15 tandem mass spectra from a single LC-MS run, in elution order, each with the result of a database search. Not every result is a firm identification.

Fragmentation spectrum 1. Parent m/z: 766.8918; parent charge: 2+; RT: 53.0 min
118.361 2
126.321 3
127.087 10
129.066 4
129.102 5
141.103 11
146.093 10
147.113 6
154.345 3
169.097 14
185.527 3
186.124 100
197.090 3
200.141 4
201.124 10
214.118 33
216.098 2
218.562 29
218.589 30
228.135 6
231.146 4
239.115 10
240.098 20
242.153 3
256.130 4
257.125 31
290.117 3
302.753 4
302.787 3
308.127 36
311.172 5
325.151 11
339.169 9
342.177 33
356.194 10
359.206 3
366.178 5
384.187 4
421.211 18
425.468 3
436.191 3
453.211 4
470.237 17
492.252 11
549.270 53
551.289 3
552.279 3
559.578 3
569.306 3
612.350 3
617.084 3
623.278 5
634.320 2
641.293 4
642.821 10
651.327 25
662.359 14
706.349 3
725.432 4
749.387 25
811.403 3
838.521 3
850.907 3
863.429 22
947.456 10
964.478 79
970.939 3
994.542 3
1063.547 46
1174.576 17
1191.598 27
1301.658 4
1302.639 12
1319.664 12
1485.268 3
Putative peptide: not identified

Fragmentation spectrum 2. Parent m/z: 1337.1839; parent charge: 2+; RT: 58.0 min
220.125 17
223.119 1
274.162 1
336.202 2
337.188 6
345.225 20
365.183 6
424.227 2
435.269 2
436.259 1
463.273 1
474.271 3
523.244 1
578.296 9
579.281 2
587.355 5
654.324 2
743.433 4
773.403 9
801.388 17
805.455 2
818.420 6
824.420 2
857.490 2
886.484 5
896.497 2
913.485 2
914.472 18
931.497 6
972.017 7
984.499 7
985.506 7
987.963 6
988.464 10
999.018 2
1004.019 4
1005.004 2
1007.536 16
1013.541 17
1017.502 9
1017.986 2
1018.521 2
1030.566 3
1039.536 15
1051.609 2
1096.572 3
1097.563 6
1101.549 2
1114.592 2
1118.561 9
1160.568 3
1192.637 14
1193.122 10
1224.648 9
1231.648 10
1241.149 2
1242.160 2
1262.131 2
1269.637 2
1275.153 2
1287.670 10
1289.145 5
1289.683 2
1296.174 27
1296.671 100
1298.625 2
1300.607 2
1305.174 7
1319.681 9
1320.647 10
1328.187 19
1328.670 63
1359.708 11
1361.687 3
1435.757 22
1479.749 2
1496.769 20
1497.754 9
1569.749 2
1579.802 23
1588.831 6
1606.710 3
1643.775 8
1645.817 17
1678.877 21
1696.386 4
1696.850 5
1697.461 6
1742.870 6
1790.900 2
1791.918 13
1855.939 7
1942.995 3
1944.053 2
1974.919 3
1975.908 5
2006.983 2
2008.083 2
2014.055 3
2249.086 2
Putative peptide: not identified

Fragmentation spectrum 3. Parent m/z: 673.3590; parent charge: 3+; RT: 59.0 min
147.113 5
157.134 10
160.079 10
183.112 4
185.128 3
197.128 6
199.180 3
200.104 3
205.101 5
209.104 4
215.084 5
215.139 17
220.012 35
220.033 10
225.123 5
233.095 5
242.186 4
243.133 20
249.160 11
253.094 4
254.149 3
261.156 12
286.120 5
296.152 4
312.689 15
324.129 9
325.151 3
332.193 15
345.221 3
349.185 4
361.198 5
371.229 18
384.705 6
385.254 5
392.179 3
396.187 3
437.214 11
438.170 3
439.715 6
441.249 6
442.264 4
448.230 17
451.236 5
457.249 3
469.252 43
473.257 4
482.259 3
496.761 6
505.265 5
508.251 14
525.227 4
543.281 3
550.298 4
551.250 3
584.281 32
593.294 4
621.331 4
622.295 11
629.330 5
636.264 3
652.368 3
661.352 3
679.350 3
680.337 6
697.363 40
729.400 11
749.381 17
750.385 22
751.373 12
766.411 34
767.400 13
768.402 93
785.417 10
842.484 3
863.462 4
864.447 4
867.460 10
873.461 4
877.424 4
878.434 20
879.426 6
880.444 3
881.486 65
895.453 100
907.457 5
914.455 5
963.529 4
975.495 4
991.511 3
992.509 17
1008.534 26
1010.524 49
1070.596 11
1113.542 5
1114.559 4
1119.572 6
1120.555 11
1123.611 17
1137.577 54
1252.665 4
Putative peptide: KLEAD(-18.01)INELEIALDHANK
Certainty: good, 85%
Close rivals: something unlisted - speculative, 15%
Molecular formula: C88H144N24O30
Calculated mass: 2017.0480 Da
Intensity explained: 74%
Annotation: 147.113 [y1], 157.134 [internal IA-CO], 185.128 [internal IA], 209.104 [internal HA], 215.139 [internal LE-CO], 225.123 [internal LE-H2O], 242.186 [b2], 243.133 [internal LE], 253.094 [internal DH], 261.156 [y2], 324.129 [internal DHA], 325.151 [internal D(-18.01)IN], 332.193 [y3], 349.185 [y6++], 371.229 [b3], 384.705 [y7++], 396.187 [internal AD(-18.01)IN], 437.214 [internal ALDH], 438.170 [internal DHAN], 439.715 [b8-NH3++], 441.249 [y8++], 442.264 [b4], 448.230 [b8++], 469.252 [y4], 496.761 [y9-H2O++], 584.281 [y5], 652.368 [b6], 661.352 [b12++], 679.350 [y6-H2O], 680.337 [y6-NH3], 697.363 [y6], 749.381 [b7-NH3], 750.385 [y7-H2O], 751.373 [y7-NH3], 766.411 [b7], 768.402 [y7], 864.447 [y8-NH3], 867.460 [a8], 878.434 [b8-NH3], 881.486 [y8], 895.453 [b8], 991.511 [b9-NH3], 992.509 [y9-H2O], 1008.534 [b9], 1010.524 [y9], 1119.572 [b10-H2O], 1120.555 [b10-NH3], 1123.611 [y10], 1137.577 [b10], 1252.665 [y11]

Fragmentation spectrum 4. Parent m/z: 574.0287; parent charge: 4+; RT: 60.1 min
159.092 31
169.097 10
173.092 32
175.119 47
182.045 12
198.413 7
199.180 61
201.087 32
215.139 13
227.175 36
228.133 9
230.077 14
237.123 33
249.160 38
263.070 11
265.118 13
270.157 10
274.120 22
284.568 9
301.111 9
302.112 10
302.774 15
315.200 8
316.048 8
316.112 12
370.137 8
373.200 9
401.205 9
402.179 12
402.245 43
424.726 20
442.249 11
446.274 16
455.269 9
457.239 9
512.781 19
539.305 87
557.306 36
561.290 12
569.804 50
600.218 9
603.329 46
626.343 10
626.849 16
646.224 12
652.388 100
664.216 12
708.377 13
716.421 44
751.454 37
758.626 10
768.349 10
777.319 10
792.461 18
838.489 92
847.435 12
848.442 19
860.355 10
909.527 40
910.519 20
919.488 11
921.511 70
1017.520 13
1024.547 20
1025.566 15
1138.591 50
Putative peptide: AEDM(+15.99)SNLTYLNDASVLHNLR selected as M+1
Certainty: firm, 98%
Close rivals: -
Molecular formula: C96H154N28O35S
Calculated mass: 2291.0852 Da
Intensity explained: 55%
Annotation: 173.092 [a2], 175.119 [y1], 201.087 [b2], 215.139 [internal LT], 228.133 [internal NL], 230.077 [internal ND], 237.123 [internal TY-CO], 263.070 [internal DM(+15.99)], 265.118 [internal TY], 270.157 [y4++], 316.112 [b3], 402.245 [y3], 455.269 [y8++], 512.781 [y9++], 539.305 [y4], 561.290 [y10-NH3++], 569.804 [y10++], 626.343 [y11++], 626.849 [y11++ isotope], 646.224 [b6-H2O], 652.388 [y5], 664.216 [b6], 751.454 [y6], 777.319 [b7], 838.489 [y7], 860.355 [b8-H2O], 909.527 [y8], 1024.547 [y9], 1138.591 [y10]

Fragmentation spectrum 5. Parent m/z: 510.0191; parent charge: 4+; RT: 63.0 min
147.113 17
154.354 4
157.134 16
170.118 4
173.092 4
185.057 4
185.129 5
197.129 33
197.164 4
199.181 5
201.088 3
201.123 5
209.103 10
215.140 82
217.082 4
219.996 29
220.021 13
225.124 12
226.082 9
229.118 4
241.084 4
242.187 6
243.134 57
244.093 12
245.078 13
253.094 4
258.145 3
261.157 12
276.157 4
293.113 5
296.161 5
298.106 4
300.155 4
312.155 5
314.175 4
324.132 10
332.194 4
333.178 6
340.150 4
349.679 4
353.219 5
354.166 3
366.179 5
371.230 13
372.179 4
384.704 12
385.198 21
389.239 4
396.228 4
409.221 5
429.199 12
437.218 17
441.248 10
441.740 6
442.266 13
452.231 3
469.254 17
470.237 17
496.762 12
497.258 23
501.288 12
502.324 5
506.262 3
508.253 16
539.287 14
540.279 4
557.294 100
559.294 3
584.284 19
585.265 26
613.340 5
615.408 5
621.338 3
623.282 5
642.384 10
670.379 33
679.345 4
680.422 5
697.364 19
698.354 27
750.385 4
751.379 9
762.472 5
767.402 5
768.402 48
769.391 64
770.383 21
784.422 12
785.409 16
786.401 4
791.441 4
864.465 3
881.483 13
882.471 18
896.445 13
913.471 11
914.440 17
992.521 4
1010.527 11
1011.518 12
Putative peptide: KLEADIN(+0.98)ELEIALDHANK
Certainty: tentative, 40%
Close rivals: KLEADINELEIALDHAN(+0.98)K - speculative, 30%; KLEADINELEIALDHANK selected as M+1 - speculative, 10%; something unlisted - speculative, 20%
Annotation for the first candidate: 147.113 [y1], 242.187 [b2], 261.157 [y2], 300.155 [internal ADI], 324.132 [internal DHA], 332.194 [y3], 353.219 [b3-H2O], 354.166 [internal ELE-H2O], 366.179 [internal LDH], 371.230 [b3], 372.179 [internal ELE], 384.704 [y7++], 429.199 [internal LEAD], 437.218 [internal ALDH], 441.248 [y8++], 442.266 [b4], 452.231 [y4-NH3], 469.254 [y4], 496.762 [y9-H2O++], 497.258 [y9-NH3++], 539.287 [b5-H2O], 557.294 [b5], 584.284 [y5], 642.384 [a6], 670.379 [b6], 697.364 [y6], 750.385 [y7-H2O], 751.379 [y7-NH3], 767.402 [b7-H2O], 768.402 [y7], 785.409 [b7], 864.465 [y8-NH3], 881.483 [y8], 896.445 [b8-H2O], 914.440 [b8], 992.521 [y9-H2O], 1010.527 [y9]

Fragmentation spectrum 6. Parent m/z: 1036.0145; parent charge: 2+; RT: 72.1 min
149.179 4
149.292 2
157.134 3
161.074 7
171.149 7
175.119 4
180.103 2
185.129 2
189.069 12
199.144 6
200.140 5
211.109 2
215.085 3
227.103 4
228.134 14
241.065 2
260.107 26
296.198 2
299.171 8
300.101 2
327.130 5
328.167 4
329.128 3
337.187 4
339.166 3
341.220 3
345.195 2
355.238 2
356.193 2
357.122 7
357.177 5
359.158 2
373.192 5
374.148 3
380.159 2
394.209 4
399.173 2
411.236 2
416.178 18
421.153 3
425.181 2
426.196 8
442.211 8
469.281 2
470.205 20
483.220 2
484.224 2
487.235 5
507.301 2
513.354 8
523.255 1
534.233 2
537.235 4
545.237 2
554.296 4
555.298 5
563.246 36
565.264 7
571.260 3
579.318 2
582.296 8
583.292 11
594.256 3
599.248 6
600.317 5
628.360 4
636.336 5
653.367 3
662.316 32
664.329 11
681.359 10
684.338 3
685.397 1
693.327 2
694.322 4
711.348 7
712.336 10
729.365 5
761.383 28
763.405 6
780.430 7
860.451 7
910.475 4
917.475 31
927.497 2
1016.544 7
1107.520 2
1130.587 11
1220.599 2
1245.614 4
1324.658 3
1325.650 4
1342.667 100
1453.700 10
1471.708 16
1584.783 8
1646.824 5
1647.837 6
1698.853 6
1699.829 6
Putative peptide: GMALNLEPDNVGVVVFGN(-17.03)DK
Certainty: fair, 70%
Close rivals: something unlisted - speculative, 30%
Annotation: 157.134 [internal AL-CO], 161.074 [a2], 171.149 [internal VV-CO], 185.129 [internal AL], 189.069 [b2], 199.144 [internal VV], 200.140 [internal LN-CO], 227.103 [internal EP], 228.134 [internal LN], 260.107 [b3], 299.171 [internal ALN], 327.130 [internal PDN], 339.166 [internal NLE-H2O], 341.220 [internal LNL], 345.195 [a4], 355.238 [internal VGVV], 357.177 [internal NLE], 359.158 [y3], 373.192 [b4], 416.178 [y4], 426.196 [internal PDNV], 470.205 [b5-NH3], 483.220 [internal PDNVG], 487.235 [b5], 545.237 [y5-H2O], 563.246 [y5], 583.292 [b6-NH3], 600.317 [b6], 662.316 [y6], 711.348 [b7-H2O], 712.336 [b7-NH3], 729.365 [b7], 761.383 [y7], 860.451 [y8], 917.475 [y9], 1016.544 [y10], 1130.587 [y11], 1245.614 [y12], 1324.658 [y13-H2O], 1325.650 [y13-NH3], 1342.667 [y13], 1453.700 [y14-H2O], 1471.708 [y14], 1584.783 [y15], 1698.853 [y16]

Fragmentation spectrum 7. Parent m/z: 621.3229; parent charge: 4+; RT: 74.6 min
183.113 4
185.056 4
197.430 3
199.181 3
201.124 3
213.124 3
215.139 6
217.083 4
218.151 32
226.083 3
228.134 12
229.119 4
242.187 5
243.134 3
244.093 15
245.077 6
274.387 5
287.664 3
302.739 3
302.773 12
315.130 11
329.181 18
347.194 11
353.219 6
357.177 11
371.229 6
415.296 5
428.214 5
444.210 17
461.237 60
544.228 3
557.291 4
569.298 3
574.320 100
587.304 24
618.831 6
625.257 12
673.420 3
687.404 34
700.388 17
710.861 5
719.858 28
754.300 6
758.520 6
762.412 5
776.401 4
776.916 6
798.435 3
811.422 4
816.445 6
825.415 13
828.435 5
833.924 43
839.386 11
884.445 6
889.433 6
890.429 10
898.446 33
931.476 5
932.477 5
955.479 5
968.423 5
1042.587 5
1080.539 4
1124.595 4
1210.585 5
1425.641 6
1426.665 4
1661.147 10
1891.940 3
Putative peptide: KLESELQTLH(+57.02)SDLDELLNEAK
Certainty: fair, 75%
Close rivals: something unlisted - speculative, 25%
Annotation: 201.124 [y2-NH3], 215.139 [internal TL], 217.083 [internal ES], 218.151 [y2], 226.083 [internal NE-H2O], 228.134 [internal LN], 229.119 [internal DL], 242.187 [b2], 243.134 [internal LE], 244.093 [internal NE], 245.077 [internal DE], 287.664 [y5++], 315.130 [internal NEA], 329.181 [y3-H2O], 347.194 [y3], 353.219 [b3-H2O], 357.177 [internal LNE], 371.229 [b3], 428.214 [internal LNEA], 444.210 [y4-NH3], 461.237 [y4], 557.291 [y5-NH3], 569.298 [b5-H2O], 574.320 [y5], 587.304 [b5], 618.831 [b10++], 687.404 [y6], 700.388 [b6], 710.861 [b12-H2O++], 719.858 [b12++], 776.401 [b13++], 798.435 [y7-H2O], 811.422 [b7-NH3], 816.445 [y7], 825.415 [b14-NH3++], 833.924 [b14++], 889.433 [b15-H2O++], 898.446 [b15++], 931.476 [y8], 932.477 [y8 isotope], 1042.587 [b9], 1891.940 [b16-NH3]

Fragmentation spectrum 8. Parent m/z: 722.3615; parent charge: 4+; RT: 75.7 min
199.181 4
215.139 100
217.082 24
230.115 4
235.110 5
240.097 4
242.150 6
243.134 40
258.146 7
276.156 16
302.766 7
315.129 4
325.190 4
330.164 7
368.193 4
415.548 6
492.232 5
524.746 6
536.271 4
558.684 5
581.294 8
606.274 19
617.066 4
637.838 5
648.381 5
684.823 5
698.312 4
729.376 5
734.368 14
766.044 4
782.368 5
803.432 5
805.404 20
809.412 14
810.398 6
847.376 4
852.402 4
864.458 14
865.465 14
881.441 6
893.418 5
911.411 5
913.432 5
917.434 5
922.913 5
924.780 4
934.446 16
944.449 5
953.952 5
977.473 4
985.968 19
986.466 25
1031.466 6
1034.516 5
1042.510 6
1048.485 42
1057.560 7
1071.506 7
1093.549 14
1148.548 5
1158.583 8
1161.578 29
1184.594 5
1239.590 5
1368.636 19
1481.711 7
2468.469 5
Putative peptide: LESELQTLHSDLDELLNEAKNSEEK selected as M+2
Certainty: firm, 98%
Close rivals: -
Molecular formula: C121H198N32O49
Calculated mass: 2883.3985 Da
Intensity explained: 68%
Annotation: 215.139 [a2], 217.082 [internal ES], 230.115 [internal QT], 242.150 [internal LQ], 243.134 [b2], 258.146 [y2-H2O], 276.156 [y2], 315.129 [internal NEA], 330.164 [b3], 492.232 [y4], 524.746 [y9++], 581.294 [y10++], 606.274 [y5], 637.838 [y11++], 734.368 [y6], 805.404 [y7], 809.412 [y21+++], 881.441 [y23+++], 913.432 [b24+++], 917.434 [y16++], 934.446 [y8], 977.473 [y17-NH3++], 985.968 [y17++], 986.466 [y17++ isotope], 1031.466 [y9-NH3], 1034.516 [b9-NH3], 1042.510 [y18++], 1048.485 [y9], 1148.548 [y20-NH3++], 1161.578 [y10], 1481.711 [b13]

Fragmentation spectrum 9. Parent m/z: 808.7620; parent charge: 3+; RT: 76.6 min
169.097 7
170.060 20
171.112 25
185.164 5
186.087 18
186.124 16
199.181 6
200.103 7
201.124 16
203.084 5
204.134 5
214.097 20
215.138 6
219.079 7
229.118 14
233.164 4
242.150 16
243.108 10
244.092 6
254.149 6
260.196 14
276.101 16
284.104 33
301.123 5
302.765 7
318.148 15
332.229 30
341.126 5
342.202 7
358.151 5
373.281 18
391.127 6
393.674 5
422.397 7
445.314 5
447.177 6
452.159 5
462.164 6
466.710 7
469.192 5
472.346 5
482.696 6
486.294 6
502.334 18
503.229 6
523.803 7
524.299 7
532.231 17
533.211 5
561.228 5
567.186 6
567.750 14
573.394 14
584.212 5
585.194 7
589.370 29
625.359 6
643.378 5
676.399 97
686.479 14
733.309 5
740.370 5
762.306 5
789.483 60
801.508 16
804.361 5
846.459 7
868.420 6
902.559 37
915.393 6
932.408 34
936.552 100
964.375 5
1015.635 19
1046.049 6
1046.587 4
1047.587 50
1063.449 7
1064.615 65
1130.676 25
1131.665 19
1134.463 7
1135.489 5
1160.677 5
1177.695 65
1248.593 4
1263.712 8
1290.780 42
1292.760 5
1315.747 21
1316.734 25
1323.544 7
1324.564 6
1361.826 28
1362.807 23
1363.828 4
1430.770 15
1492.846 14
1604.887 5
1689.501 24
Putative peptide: VAM(+15.99)QDATAQMALLQFISSGLKK(+57.02)
Certainty: fair, 70%
Close rivals: something unlisted - speculative, 30%
Annotation: 171.112 [b2], 186.124 [y1-H2O], 200.103 [internal AQ], 201.124 [internal IS], 203.084 [internal MA], 204.134 [y1], 219.079 [internal AM(+15.99)], 242.150 [internal LQ], 244.092 [internal QD], 254.149 [b3-CH4SO], 276.101 [internal M(+15.99)Q], 318.148 [b3], 332.229 [y2], 391.127 [internal M(+15.99)QD], 445.314 [y3], 462.164 [internal AM(+15.99)QD], 502.334 [y4], 523.803 [y9-H2O++], 524.299 [y9-NH3++], 561.228 [b5], 589.370 [y5], 676.399 [y6], 733.309 [b7], 789.483 [y7], 804.361 [b8], 868.420 [b9-CH4SO], 915.393 [b9-NH3], 932.408 [b9], 936.552 [y8], 1046.587 [y9-H2O], 1047.587 [y9-NH3], 1063.449 [b10], 1064.615 [y9], 1160.677 [y10-NH3], 1177.695 [y10], 1290.780 [y11], 1361.826 [y12], 1492.846 [y13]

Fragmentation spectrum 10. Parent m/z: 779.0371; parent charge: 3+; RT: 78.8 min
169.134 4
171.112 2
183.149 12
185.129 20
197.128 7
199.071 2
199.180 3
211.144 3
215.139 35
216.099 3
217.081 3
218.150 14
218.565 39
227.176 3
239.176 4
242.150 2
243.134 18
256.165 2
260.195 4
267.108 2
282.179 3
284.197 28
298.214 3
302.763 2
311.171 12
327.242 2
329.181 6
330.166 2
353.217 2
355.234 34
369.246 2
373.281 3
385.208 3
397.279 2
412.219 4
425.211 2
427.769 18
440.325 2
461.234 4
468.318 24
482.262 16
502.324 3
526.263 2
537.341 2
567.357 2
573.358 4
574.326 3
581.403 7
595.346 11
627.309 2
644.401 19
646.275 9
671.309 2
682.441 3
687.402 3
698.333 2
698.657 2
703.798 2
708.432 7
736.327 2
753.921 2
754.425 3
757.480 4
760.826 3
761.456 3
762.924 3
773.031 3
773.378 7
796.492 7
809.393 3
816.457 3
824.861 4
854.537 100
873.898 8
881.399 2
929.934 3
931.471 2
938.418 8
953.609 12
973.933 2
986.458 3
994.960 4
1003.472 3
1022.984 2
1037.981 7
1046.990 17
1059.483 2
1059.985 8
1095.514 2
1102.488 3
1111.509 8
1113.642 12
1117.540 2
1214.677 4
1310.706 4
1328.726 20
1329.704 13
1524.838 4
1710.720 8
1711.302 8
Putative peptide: LESELQTLHSDLDELLNEAK with a calcium ion in place of two protons (+37.947 Da); the site is not settled
Certainty: good, 90%
Close rivals: -
Annotation: 215.139 [a2], 218.150 [y2], 243.134 [b2], 329.181 [y3-H2O], 330.166 [b3], 461.234 [y4], 574.326 [y5], 646.275 [b11++], 687.402 [y6], 698.333 [y18+++], 773.031 [parent-H2O+++], 816.457 [y7], 824.861 [b14++], 881.399 [b15++], 931.471 [y8], 986.458 [b17-NH3++], 994.960 [b17++], 1003.472 [y17++], 1037.981 [y18-H2O++], 1046.990 [y18++], 1059.483 [b18++], 1111.509 [y19++]

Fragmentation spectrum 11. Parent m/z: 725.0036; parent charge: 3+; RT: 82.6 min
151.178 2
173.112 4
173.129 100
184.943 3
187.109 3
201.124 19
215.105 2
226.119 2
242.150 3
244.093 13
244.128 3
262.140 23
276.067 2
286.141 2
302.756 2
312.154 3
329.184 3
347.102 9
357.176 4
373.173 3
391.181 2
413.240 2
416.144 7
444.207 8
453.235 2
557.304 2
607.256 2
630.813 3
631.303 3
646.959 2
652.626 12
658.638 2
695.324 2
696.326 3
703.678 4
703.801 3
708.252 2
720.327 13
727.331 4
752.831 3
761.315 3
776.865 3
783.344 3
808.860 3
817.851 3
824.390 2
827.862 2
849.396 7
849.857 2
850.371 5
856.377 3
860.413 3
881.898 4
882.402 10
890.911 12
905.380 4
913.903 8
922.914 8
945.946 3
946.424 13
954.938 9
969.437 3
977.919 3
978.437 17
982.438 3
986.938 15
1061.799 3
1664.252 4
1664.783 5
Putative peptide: SLQDIIAILGM(+15.99)DELSEEDK plus a potassium ion in place of a proton (+37.956 Da), site not determined
Certainty: good, 90%
Close rivals: -
Annotation: 173.129 [a2], 201.124 [b2], 242.150 [internal LQ], 244.093 [internal QD], 244.128 [y2-H2O], 262.140 [y2], 312.154 [b3-NH3], 329.184 [b3], 357.176 [internal LQD], 373.173 [y3-H2O], 391.181 [y3], 413.240 [internal DIIA], 444.207 [b4], 607.256 [y5], 776.865 [y14-CH4SO++], 808.860 [y14++], 890.911 [y16-CH4SO++], 913.903 [y16-H2O++], 922.914 [y16++], 978.437 [y17-NH3++], 986.938 [y17++]

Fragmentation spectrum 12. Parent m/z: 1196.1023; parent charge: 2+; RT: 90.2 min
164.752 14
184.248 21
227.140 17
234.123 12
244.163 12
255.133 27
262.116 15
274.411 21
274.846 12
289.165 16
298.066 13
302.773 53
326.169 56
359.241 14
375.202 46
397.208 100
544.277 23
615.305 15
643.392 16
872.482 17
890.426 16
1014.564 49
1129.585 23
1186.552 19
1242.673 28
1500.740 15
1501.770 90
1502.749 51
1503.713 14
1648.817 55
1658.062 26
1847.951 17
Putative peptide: (+26.02)-EVAAFAQFGSDLDAATQQLLNR
Certainty: good, 90%
Close rivals: -
Calculated mass: 2390.1866 Da
Intensity explained: 61%
Annotation: 227.140 [a2], 255.133 [b2], 289.165 [y2], 326.169 [b3], 397.208 [b4], 544.277 [b5], 615.305 [b6], 643.392 [y5], 872.482 [y7], 890.426 [b8], 1014.564 [y9], 1129.585 [y10], 1242.673 [y11], 1501.770 [y14], 1648.817 [y15], 1847.951 [y17]

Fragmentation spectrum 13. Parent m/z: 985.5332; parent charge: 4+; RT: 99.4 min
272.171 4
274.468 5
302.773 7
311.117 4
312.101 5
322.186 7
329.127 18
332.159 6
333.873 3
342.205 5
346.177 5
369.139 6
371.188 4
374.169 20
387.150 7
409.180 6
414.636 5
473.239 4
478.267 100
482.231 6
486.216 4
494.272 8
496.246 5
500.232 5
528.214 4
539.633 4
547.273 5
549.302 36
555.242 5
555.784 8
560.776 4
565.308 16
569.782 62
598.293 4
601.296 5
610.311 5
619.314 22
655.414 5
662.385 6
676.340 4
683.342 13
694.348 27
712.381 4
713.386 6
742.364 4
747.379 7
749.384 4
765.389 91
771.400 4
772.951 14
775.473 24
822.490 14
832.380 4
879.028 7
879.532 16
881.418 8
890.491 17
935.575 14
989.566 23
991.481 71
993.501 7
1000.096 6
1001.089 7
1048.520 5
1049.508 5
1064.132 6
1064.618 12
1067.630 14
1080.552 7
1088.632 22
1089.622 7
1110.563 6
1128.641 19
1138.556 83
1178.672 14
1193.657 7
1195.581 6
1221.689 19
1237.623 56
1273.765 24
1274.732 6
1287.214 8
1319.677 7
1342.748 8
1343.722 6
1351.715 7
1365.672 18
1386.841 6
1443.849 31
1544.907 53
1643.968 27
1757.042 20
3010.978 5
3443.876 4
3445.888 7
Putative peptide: TAAIHAEAPEFVQMSVEQEILVTGIK(+58.01)VVDLLAPYAK
Certainty: fair, 70%
Close rivals: something unlisted - speculative, 30%
Annotation: 322.186 [internal AIH], 332.159 [internal APY], 342.205 [internal DLL], 369.139 [internal EQE-H2O], 374.169 [internal PEF], 387.150 [internal EQE], 409.180 [internal HAEA], 473.239 [internal PEFV], 478.267 [y4], 486.216 [internal VEQE], 494.272 [b5], 496.246 [b10++], 500.232 [internal EQEI], 549.302 [y5], 560.776 [b11-H2O++], 565.308 [b6], 569.782 [b11++], 601.296 [internal PEFVQ], 610.311 [b12-H2O++], 619.314 [b12++], 662.385 [y6], 676.340 [b7-H2O], 683.342 [b13++], 694.348 [b7], 747.379 [b8-H2O], 765.389 [b8], 775.473 [y7], 879.532 [y16++], 890.491 [y8], 989.566 [y9], 991.481 [b10], 1064.618 [y19++], 1088.632 [y10], 1110.563 [a11], 1138.556 [b11], 1178.672 [y21++], 1237.623 [b12], 1274.732 [y11], 1342.748 [y24-H2O++], 1365.672 [b13]

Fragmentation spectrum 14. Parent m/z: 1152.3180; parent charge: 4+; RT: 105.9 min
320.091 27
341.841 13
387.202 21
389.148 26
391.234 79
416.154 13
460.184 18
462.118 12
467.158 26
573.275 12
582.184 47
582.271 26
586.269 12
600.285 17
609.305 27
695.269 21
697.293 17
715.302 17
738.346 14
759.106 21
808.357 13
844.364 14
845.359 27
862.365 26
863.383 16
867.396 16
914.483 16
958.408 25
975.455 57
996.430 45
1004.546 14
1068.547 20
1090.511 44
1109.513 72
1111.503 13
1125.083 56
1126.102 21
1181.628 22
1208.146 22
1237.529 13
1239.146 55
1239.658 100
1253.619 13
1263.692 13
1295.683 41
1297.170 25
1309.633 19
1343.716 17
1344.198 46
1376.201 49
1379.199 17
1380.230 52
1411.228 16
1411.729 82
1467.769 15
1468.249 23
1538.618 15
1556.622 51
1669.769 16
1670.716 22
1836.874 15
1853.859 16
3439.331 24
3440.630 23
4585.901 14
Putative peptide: EGIEWTFIDFGMDLQLC(+57.02)IDLIEKPM(+15.99)GILSILEEESMFPK selected as M+3
Certainty: tentative, 50%
Close rivals: EGIEWTFIDFGM(+15.99)DLQLC(+57.02)IDLIEKPMGILSILEEESMFPK selected as M+3 - speculative, 5%; something unlisted - tentative, 45%
Annotation for the first candidate: 391.234 [y3], 609.305 [y5], 738.346 [y6], 863.383 [b7], 867.396 [y7], 996.430 [y8], 1109.513 [y9], 1309.633 [y11], 1411.228 [y24++], 1411.729 [y24++ isotope]

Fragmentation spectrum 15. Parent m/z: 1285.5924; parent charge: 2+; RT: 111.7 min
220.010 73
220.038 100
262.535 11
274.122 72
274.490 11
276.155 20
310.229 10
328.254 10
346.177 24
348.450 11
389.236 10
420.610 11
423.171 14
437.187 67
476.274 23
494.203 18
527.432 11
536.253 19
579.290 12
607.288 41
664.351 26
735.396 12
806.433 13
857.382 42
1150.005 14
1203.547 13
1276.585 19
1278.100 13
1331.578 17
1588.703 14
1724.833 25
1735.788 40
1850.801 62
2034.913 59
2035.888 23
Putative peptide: LC(+57.02)YVALDFEQEMATAAASTSLEK with a sodium ion in place of a proton (+21.982 Da) (unlocalised)
Certainty: good, 90%
Close rivals: -
Annotation: 274.122 [b2], 276.155 [y2], 389.236 [y3], 423.171 [internal C(+57.02)YV], 437.187 [b3], 476.274 [y4], 494.203 [internal C(+57.02)YVA], 536.253 [b4], 607.288 [b5], 664.351 [y6], 735.396 [y7], 806.433 [y8], 1276.585 [parent-H2O++], 1588.703 [y15], 1735.788 [y16], 1850.801 [y17], 2034.913 [y19]

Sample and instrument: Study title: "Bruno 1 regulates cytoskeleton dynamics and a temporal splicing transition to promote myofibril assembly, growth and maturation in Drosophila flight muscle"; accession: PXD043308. The sample was sourced from Drosophila melanogaster. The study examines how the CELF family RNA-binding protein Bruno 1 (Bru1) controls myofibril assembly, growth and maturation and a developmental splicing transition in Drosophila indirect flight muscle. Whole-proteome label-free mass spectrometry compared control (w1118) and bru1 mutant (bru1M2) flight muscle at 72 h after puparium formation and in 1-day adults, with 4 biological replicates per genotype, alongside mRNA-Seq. The sample: material: flight muscle. Proteolysis was carried out with trypsin. The instrument in this experiment was Q Exactive HF; ions were fragmented by HCD.